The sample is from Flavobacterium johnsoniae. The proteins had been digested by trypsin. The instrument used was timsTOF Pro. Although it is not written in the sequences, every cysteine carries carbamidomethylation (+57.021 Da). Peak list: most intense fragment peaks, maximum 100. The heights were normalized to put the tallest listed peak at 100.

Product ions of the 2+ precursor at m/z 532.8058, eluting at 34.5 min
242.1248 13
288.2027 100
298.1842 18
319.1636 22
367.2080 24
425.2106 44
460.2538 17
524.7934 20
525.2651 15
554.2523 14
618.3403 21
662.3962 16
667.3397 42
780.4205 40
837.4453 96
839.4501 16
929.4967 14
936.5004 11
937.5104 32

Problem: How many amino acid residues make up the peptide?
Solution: The peptide is 9 residues long.

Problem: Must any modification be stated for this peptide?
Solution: Nope.

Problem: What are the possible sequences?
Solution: KVTYLGDLR (confidence 0.99)

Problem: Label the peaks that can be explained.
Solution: 288.2027 [y2] | 460.2538 [y4] | 662.3962 [b6] | 837.4453 [y7] | 936.5004 [y8]

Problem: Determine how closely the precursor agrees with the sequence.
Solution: The calculated m/z comes out at 532.8086, for an error of -5.2 ppm.

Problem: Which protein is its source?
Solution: Uncharacterized OsmC-related protein (SAMN05444388_105127, A0A1M5NUG0), residues 4 to 12 (not unique: other genes encoding it, 1).

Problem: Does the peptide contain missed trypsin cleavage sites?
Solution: The missed-cleavage count is 1, with no cut after K1.

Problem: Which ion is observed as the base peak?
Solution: m/z: 288.2027 | Ion: y2 | Description: the last 2 residues (LR), charge 1+